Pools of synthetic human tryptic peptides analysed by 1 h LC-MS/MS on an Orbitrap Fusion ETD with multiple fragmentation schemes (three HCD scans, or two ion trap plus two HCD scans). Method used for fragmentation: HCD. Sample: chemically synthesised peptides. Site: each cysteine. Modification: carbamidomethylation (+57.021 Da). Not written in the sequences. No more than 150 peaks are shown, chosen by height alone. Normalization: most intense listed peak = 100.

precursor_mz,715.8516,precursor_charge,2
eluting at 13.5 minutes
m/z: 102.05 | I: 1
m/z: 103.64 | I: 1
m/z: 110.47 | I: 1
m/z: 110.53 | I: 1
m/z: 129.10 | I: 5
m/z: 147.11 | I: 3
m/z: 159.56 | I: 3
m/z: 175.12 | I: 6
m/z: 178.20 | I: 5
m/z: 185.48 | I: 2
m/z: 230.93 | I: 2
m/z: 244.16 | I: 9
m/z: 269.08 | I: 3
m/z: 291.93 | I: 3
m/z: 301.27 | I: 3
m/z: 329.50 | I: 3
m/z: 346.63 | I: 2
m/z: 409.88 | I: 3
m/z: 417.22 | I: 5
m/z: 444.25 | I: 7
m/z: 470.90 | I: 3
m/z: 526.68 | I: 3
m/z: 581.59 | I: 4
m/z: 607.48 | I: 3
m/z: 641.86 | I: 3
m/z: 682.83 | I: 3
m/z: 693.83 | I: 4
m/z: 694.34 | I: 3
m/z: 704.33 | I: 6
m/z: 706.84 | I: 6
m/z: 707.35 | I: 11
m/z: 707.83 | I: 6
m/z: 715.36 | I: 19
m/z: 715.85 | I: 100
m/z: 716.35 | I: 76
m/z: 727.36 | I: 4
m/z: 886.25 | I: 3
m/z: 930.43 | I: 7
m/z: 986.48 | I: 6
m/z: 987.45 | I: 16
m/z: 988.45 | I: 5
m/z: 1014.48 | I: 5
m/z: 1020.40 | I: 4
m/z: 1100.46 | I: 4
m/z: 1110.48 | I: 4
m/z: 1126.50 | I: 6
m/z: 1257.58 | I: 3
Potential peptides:
1. SSIRGPEGTEQNR, probability 90%
Modified residues: none | Molecular formula: C56H95N21O23 | Mass error: -1.6 ppm | Matched intensity: 66% | Cleavages seen: 5 of 12 | Residues whose order the peaks leave open: S1-R4, P6-E7, G8-E10, Q11-N12
Identified fragments:
p(2+): 715.85
p(2+) M+1: 716.35
y_9: 987.45
p-17(2+): 707.35
y_8: 930.43
b_4: 444.25
y_1: 175.12
p-18(2+): 706.84
y_6: 704.33
y_9 M+1: 988.45
b_10: 1014.48
y_3: 417.22
b_7: 727.36
imm. E: 102.05